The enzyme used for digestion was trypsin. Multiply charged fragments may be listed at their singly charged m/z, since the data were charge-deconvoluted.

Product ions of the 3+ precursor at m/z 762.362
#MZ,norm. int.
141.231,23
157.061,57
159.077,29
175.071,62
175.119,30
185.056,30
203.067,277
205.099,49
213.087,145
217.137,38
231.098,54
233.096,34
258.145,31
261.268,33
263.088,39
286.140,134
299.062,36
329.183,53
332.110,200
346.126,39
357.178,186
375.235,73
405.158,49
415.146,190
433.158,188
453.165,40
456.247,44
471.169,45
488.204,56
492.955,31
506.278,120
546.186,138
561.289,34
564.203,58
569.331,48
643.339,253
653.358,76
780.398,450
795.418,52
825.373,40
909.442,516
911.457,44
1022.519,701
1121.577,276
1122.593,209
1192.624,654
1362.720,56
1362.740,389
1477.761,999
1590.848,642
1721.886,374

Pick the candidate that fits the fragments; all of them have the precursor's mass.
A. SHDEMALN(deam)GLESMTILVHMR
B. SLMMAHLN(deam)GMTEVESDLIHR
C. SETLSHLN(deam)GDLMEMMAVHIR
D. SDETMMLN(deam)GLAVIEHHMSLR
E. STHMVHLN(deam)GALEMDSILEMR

D - SDETMMLN(deam)GLAVIEHHMSLR.

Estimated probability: 99%
Explained peaks:
1477.761  y13
1022.519  y8
1192.624  y10
1590.848  y14
909.442  y7
780.398  y6
1362.740  y12
1721.886  y15
203.067  b2
1121.577  y9
643.339  y5
332.110  b3
415.146  b4-18
433.158  b4
357.178  int N(deam)GLA
213.087  int ET-18
546.186  b5-18
286.140  int LN(deam)G
506.278  y4
653.358  y11^2
375.235  y3
175.071  a2
564.203  b5
231.098  int ET
205.099  int TM-28
263.088  int MM
346.126  int DET
233.096  int TM
561.289  y9^2
185.056  b2-18
175.119  y1